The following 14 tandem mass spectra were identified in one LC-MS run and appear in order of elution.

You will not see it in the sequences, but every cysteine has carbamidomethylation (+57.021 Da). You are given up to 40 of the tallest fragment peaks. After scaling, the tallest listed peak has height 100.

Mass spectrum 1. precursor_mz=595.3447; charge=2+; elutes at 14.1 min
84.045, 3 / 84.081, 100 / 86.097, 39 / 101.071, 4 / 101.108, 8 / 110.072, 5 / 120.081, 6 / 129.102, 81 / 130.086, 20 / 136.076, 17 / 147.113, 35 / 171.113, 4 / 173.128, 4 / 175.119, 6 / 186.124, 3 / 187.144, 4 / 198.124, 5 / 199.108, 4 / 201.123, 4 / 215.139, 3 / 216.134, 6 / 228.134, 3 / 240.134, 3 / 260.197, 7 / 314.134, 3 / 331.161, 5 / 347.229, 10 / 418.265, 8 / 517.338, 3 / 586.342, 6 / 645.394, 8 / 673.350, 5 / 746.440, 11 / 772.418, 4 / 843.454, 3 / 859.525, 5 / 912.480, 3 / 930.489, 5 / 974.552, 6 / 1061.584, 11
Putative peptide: KSDLTGAVASIK
Estimated confidence: 99%
Mass error: +2.9 ppm
Backbone bonds with an ion: 10 of 11
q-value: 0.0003
Marked peaks: imm(K-NH3) at 84.08, imm(L/I) at 86.10, a1 at 101.11, y1-H2O at 129.10, y1-NH3 at 130.09, y1 at 147.11, int(AV) at 171.11, int(SI-CO) at 173.13, int(LT-CO) at 187.14, b2-H2O at 198.12, b2-NH3 at 199.11, int(SI) at 201.12, int(LT) at 215.14, b2 at 216.13, int(GAV) at 228.13, y2 at 260.20, b3-NH3 at 314.13, b3 at 331.16, y3 at 347.23, y4 at 418.27, y5 at 517.34, prec-H2O²⁺ at 586.34, y7 at 645.39, b7 at 673.35, y8 at 746.44, b8 at 772.42, b9 at 843.45, y9 at 859.53, b10-H2O at 912.48, b10 at 930.49, y10 at 974.55, y11 at 1061.58

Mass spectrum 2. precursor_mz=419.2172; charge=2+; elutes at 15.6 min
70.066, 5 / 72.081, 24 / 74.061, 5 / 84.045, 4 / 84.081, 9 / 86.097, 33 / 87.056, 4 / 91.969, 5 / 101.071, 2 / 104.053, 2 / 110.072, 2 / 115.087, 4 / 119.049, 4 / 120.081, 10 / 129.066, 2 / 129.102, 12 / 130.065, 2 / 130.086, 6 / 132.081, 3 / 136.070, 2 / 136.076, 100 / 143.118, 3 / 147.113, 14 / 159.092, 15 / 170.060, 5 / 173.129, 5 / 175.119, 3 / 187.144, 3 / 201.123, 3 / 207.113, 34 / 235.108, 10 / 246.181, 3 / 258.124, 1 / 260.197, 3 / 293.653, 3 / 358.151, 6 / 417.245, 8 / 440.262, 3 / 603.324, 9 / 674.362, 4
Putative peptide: YAWGNVK
Estimated confidence: 99%
Mass error: +2.1 ppm
Backbone bonds with an ion: 5 of 6
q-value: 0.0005
Marked peaks: imm(V) at 72.08, imm(K-NH3) at 84.08, imm(N) at 87.06, y1-H2O at 129.10, y1-NH3 at 130.09, imm(Y) at 136.08, y1 at 147.11, imm(W) at 159.09, a2 at 207.11, b2 at 235.11, y2 at 246.18, int(AW) at 258.12, y5-NH3²⁺ at 293.65, int(WGN) at 358.15, y4 at 417.25, y5 at 603.32, y6 at 674.36

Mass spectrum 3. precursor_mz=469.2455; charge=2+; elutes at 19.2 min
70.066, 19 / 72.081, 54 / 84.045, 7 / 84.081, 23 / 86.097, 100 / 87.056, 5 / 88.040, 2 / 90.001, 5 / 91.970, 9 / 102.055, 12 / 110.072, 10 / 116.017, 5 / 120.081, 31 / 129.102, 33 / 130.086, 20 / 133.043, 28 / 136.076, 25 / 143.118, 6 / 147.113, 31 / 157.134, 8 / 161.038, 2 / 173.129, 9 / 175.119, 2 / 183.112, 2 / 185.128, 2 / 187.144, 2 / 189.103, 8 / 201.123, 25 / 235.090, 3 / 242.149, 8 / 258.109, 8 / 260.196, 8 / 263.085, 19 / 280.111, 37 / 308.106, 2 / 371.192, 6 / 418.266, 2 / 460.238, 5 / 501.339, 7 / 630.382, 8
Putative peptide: CFEQLLK
Estimated confidence: 90%
Mass error: +2.7 ppm
Backbone bonds with an ion: 4 of 6
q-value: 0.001
Marked peaks: imm(E-H2O) at 84.05, imm(K-NH3) at 84.08, imm(L/I) at 86.10, imm(E) at 102.06, imm(F) at 120.08, y1-H2O at 129.10, y1-NH3 at 130.09, a1 at 133.04, y1 at 147.11, int(QL) at 242.15, int(EQ) at 258.11, y2 at 260.20, a2 at 280.11, b2 at 308.11, int(EQL) at 371.19, prec-H2O²⁺ at 460.24, y4 at 501.34, y5 at 630.38

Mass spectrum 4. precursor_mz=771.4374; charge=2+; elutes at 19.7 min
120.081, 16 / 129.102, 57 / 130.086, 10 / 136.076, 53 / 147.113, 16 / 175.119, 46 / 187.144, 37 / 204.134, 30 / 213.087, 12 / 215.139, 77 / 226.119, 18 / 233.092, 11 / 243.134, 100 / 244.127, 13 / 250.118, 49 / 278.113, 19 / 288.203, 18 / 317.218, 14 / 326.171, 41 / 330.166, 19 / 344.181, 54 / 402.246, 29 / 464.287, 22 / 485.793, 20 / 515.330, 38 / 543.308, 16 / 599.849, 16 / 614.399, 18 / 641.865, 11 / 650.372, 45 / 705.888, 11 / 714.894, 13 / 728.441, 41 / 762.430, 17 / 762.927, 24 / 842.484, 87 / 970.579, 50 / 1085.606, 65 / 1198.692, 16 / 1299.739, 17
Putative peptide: LETLDKNNVLNIR
Estimated confidence: 99%
Mass error: +1.9 ppm
Backbone bonds with an ion: 12 of 12
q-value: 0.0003
Marked peaks: y1 at 175.12, a2 at 215.14, b2 at 243.13, int(DK) at 244.13, y2 at 288.20, b3-H2O at 326.17, int(TLD) at 330.17, b3 at 344.18, y3 at 402.25, y8²⁺ at 485.79, y4 at 515.33, y9²⁺ at 543.31, y10²⁺ at 599.85, y5 at 614.40, y11-NH3²⁺ at 641.87, y11²⁺ at 650.37, y12-H2O²⁺ at 705.89, y12²⁺ at 714.89, y6 at 728.44, prec-H2O²⁺ at 762.43, prec-NH3²⁺ at 762.93, y7 at 842.48, y8 at 970.58, y9 at 1085.61, y10 at 1198.69, y11 at 1299.74

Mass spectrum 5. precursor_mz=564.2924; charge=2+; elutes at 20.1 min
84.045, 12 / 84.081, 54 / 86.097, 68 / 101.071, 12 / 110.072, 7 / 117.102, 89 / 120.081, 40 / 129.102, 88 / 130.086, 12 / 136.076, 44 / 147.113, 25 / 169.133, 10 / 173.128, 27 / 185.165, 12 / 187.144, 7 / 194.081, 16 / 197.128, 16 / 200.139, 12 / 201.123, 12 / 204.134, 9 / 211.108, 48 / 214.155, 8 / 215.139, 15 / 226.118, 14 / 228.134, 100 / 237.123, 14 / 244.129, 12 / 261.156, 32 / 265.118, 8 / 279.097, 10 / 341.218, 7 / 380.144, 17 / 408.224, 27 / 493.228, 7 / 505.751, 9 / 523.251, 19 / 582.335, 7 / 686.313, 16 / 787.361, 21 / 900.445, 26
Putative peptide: VQLTYDFNK
Estimated confidence: 99%
Mass error: +3.9 ppm
Backbone bonds with an ion: 7 of 8
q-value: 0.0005
Marked peaks: imm(Q-NH3) at 84.05, imm(K-NH3) at 84.08, imm(L/I) at 86.10, imm(Q) at 101.07, imm(F) at 120.08, y1-H2O at 129.10, y1-NH3 at 130.09, imm(Y) at 136.08, y1 at 147.11, int(LT-CO) at 187.14, int(LT-H2O) at 197.13, a2 at 200.14, b2-NH3 at 211.11, int(LT) at 215.14, b2 at 228.13, int(TY-CO) at 237.12, y2-NH3 at 244.13, y2 at 261.16, int(TY) at 265.12, int(YD) at 279.10, b3 at 341.22, int(TYD) at 380.14, y3 at 408.22, int(LTYD) at 493.23, y8-H2O²⁺ at 505.75, y4 at 523.25, y5 at 686.31, y6 at 787.36, y7 at 900.45

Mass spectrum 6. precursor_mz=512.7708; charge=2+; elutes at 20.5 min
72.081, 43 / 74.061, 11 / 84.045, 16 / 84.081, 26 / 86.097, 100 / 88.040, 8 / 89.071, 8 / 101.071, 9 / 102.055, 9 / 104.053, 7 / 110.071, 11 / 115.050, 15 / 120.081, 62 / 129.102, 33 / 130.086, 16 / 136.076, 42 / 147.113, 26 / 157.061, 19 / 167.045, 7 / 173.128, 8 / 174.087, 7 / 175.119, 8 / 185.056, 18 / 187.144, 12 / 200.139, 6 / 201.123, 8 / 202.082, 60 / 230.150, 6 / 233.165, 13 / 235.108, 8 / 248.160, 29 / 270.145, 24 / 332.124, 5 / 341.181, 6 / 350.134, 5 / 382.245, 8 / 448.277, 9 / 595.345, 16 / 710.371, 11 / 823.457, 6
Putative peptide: SNLDFSITK
Estimated confidence: 99%
Mass error: +3.3 ppm
Backbone bonds with an ion: 6 of 8
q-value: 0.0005
Marked peaks: imm(T) at 74.06, imm(K-NH3) at 84.08, imm(L/I) at 86.10, imm(D) at 88.04, imm(F) at 120.08, y1-H2O at 129.10, y1-NH3 at 130.09, y1 at 147.11, int(SI-CO) at 173.13, a2 at 174.09, b2-NH3 at 185.06, int(SI) at 201.12, b2 at 202.08, y2-H2O at 230.15, int(FS) at 235.11, y2 at 248.16, int(DFS-H2O) at 332.12, int(DFS) at 350.13, y4 at 448.28, y5 at 595.35, y6 at 710.37, y7 at 823.46

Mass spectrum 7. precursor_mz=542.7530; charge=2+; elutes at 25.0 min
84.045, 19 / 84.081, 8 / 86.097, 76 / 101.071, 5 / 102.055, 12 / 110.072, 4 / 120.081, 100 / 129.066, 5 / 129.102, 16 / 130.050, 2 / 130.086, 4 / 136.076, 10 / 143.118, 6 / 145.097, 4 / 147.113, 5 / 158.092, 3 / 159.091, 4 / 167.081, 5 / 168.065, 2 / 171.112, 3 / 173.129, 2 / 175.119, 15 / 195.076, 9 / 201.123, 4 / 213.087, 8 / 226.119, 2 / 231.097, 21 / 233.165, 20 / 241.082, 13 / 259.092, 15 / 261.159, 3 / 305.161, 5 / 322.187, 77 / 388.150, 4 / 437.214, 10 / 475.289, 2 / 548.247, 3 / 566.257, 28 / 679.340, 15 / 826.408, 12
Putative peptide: EEFIEDFR
Estimated confidence: 99%
Mass error: +3.8 ppm
Backbone bonds with an ion: 6 of 7
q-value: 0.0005
Marked peaks: imm(E-H2O) at 84.05, imm(L/I) at 86.10, a1 at 102.06, imm(F) at 120.08, y1-NH3 at 158.09, y1 at 175.12, a2 at 231.10, int(FI-CO) at 233.17, b2-H2O at 241.08, b2 at 259.09, int(FI) at 261.16, y2-NH3 at 305.16, y2 at 322.19, b3-H2O at 388.15, y3 at 437.21, y4-H2O at 548.25, y4 at 566.26, y5 at 679.34, y6 at 826.41

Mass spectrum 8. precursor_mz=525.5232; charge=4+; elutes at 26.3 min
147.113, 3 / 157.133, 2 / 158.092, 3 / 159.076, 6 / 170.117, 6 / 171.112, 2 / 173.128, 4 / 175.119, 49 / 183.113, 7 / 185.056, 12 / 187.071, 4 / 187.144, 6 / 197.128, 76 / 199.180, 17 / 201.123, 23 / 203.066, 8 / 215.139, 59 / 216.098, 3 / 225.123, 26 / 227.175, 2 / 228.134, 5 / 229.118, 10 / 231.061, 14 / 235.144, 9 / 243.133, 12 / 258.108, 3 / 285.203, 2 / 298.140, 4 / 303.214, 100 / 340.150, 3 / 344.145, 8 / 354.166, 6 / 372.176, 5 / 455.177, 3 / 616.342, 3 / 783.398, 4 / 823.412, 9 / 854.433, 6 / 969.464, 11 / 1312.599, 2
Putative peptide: ELEIDDIDAALREPTDKR
Estimated confidence: 90%
Mass error: +4.5 ppm
Backbone bonds with an ion: 5 of 17
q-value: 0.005
Marked peaks: y1-NH3 at 158.09, int(DA-CO) at 159.08, y1 at 175.12, int(DA) at 187.07, int(ID-CO) at 201.12, int(DD-CO) at 203.07, a2 at 215.14, b2-H2O at 225.12, int(ID) at 229.12, int(DD) at 231.06, b2 at 243.13, int(DAA) at 258.11, y2-H2O at 285.20, y2 at 303.21, int(IDD) at 344.15, b3-H2O at 354.17, b3 at 372.18, y5 at 616.34

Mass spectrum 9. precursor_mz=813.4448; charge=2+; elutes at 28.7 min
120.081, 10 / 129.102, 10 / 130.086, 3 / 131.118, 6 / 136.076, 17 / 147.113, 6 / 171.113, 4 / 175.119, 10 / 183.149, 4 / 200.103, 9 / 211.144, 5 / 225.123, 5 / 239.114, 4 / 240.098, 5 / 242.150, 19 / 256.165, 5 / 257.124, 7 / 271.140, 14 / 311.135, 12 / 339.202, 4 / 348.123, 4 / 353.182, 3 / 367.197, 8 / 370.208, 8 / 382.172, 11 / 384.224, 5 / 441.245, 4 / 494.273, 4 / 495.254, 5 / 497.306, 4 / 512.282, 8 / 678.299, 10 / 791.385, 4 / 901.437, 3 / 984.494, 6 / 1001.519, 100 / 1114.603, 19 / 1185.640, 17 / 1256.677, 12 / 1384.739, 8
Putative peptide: LQQAALPLLSNAACR
Estimated confidence: 99%
Mass error: +1.9 ppm
Backbone bonds with an ion: 8 of 14
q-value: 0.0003
Marked peaks: y1 at 175.12, int(LP-CO) at 183.15, int(QA) at 200.10, int(LP) at 211.14, b2-NH3 at 225.12, b2 at 242.15, int(AAL) at 256.17, int(QQ) at 257.12, int(QAA) at 271.14, b3-NH3 at 353.18, b3 at 370.21, int(QAAL) at 384.22, b4 at 441.25, b5-H2O at 494.27, b5-NH3 at 495.25, b5 at 512.28, y6 at 678.30, y7 at 791.39, y9-NH3 at 984.49, y9 at 1001.52, y10 at 1114.60, y11 at 1185.64, y12 at 1256.68, y13 at 1384.74

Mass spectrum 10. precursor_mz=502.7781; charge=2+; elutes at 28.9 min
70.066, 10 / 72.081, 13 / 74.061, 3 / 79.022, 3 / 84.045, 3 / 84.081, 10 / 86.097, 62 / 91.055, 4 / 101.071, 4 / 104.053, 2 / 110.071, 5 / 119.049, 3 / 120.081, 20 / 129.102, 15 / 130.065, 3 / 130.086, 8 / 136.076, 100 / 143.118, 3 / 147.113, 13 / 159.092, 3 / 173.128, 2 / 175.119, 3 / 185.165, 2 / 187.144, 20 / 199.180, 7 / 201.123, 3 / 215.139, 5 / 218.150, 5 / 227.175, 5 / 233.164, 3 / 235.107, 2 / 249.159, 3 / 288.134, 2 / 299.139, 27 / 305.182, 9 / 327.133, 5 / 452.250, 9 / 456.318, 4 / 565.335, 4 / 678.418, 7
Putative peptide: YYLIFSAK
Estimated confidence: 99%
Mass error: +3.8 ppm
Backbone bonds with an ion: 6 of 7
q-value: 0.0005
Marked peaks: imm(K-NH3) at 84.08, imm(L/I) at 86.10, imm(F) at 120.08, y1-H2O at 129.10, y1-NH3 at 130.09, imm(Y) at 136.08, y1 at 147.11, int(LI-CO) at 199.18, y2-NH3 at 201.12, y2 at 218.15, int(LI) at 227.18, int(FS) at 235.11, a2 at 299.14, y3 at 305.18, b2 at 327.13, y4 at 452.25, y5 at 565.34, y6 at 678.42

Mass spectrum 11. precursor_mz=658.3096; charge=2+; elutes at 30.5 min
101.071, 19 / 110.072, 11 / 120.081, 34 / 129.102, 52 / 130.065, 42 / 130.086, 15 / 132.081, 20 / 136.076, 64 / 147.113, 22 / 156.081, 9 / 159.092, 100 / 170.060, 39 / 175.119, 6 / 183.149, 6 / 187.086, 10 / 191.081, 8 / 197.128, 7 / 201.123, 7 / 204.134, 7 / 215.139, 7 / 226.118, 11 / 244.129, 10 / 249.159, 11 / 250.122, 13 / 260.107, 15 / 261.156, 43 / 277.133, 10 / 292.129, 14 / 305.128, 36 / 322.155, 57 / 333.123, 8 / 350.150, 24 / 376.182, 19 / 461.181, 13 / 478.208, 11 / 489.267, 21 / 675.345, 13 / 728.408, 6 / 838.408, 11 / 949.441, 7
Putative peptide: WYQYWLDNK
Estimated confidence: 99%
Mass error: +1.0 ppm
Backbone bonds with an ion: 7 of 8
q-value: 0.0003
Marked peaks: imm(Q) at 101.07, y1-H2O at 129.10, y1-NH3 at 130.09, imm(Y) at 136.08, y1 at 147.11, imm(W) at 159.09, y2-NH3 at 244.13, y2 at 261.16, int(YQ) at 292.13, a2 at 322.16, b2 at 350.15, y3 at 376.18, b3-NH3 at 461.18, b3 at 478.21, y4 at 489.27, y5 at 675.35, y6 at 838.41, y7-NH3 at 949.44

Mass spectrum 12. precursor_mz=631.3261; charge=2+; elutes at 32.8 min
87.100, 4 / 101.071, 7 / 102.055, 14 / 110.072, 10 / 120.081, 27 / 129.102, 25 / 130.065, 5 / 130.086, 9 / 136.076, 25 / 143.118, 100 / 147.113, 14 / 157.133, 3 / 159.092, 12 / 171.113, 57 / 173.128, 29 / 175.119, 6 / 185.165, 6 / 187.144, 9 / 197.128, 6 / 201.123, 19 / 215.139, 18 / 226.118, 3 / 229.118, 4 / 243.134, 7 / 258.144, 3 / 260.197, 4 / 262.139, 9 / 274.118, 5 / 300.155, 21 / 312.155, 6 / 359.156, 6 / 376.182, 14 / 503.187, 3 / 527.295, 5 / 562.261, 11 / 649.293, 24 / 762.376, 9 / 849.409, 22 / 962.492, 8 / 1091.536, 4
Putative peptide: GIELSLSWNDK
Estimated confidence: 99%
Mass error: +2.1 ppm
Backbone bonds with an ion: 9 of 10
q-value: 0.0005
Marked peaks: imm(E) at 102.06, y1-H2O at 129.10, y1-NH3 at 130.09, a2 at 143.12, y1 at 147.11, imm(W) at 159.09, b2 at 171.11, int(LS-CO) at 173.13, int(LS) at 201.12, int(IE-CO) at 215.14, int(IE) at 243.13, y2 at 262.14, int(SW) at 274.12, b3 at 300.16, y3-NH3 at 359.16, y3 at 376.18, int(SWND) at 503.19, y4 at 562.26, y5 at 649.29, y6 at 762.38, y7 at 849.41, y8 at 962.49, y9 at 1091.54

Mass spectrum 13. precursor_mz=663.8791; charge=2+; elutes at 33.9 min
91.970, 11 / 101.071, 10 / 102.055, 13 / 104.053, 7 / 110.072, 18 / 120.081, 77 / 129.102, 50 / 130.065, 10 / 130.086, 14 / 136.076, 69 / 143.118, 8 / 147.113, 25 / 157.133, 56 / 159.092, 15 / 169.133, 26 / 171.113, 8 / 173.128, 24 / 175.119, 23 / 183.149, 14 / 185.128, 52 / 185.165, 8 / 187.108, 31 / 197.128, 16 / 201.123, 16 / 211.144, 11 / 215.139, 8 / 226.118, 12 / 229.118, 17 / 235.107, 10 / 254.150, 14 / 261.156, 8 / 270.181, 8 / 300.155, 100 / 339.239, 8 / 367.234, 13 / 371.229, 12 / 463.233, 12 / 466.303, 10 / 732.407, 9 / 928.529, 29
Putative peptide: ALDVPVGLVMANK
Estimated confidence: 99%
Mass error: +4.5 ppm
Backbone bonds with an ion: 7 of 12
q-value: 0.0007
Marked peaks: imm(M) at 104.05, y1-H2O at 129.10, y1-NH3 at 130.09, y1 at 147.11, a2 at 157.13, b2 at 185.13, int(PVG) at 254.15, y2 at 261.16, int(VGL) at 270.18, b3 at 300.16, int(PVGL) at 367.23, y4 at 463.23, int(PVGLV) at 466.30, y7 at 732.41, y9 at 928.53

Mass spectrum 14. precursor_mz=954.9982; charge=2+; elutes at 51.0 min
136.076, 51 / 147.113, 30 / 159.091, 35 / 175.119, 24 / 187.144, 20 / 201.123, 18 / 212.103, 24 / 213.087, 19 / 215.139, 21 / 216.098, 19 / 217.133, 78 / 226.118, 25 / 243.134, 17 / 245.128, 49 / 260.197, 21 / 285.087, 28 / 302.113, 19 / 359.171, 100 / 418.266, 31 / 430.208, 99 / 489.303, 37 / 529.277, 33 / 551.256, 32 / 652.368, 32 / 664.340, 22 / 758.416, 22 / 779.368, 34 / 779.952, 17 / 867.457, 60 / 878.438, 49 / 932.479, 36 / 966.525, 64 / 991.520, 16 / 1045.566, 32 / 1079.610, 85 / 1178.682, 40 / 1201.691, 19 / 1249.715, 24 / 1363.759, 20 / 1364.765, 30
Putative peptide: WDPFNAVIVSQYAGTLK
Estimated confidence: 99%
Mass error: +1.9 ppm
Backbone bonds with an ion: 12 of 16
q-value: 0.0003
Marked peaks: imm(Y) at 136.08, y1 at 147.11, imm(W) at 159.09, y2 at 260.20, b2 at 302.11, int(PFN) at 359.17, y4 at 418.27, int(PFNA) at 430.21, y5 at 489.30, int(PFNAV) at 529.28, y6 at 652.37, y8 at 867.46, y9 at 966.53, y10 at 1079.61, y11 at 1178.68, y12 at 1249.72, y13 at 1363.76, y13 13C at 1364.77

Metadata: The sample was digested using trypsin. Fragmentation was carried out by HCD, with Q Exactive as the instrument.